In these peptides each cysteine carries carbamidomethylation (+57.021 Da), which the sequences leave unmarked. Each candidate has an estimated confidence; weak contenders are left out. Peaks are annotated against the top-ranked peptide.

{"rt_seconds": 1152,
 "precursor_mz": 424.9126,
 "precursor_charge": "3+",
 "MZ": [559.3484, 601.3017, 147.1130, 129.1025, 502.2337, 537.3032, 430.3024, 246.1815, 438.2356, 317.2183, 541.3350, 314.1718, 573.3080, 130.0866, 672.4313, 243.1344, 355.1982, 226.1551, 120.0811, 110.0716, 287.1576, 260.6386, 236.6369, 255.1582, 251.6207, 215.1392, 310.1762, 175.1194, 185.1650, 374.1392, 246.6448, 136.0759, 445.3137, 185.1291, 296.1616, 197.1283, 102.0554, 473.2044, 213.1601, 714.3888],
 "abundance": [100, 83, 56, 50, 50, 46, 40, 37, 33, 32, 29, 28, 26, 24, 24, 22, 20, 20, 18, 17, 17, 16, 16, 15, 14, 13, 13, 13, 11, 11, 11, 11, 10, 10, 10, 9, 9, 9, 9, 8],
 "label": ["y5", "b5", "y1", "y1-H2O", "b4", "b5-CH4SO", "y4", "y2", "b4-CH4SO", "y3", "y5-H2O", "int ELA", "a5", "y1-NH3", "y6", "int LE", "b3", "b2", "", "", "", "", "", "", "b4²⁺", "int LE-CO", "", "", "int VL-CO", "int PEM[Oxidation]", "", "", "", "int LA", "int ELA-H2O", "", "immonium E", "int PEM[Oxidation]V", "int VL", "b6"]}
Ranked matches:
* KPEM[Oxidation]VLELAVK (99%)
Modified residues: oxidation on M4
Precursor error: +0.0 ppm
Source protein: Large ribosomal subunit protein uL13 (rplM, Q9KUF1)
Protein positions: 96-106
Taxon: Vibrio cholerae
Neutral mass: 1271.716 Da
Order not fixed by the main ion series: K1-P2

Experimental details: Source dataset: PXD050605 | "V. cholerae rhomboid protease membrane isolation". Organism(s): Vibrio cholerae O1 biovar El Tor str. N16961. Sample conditions: strain: N16961; material: membrane fraction; fraction: gel band 10. The protease used was trypsin. Data acquired on Orbitrap Fusion Lumos.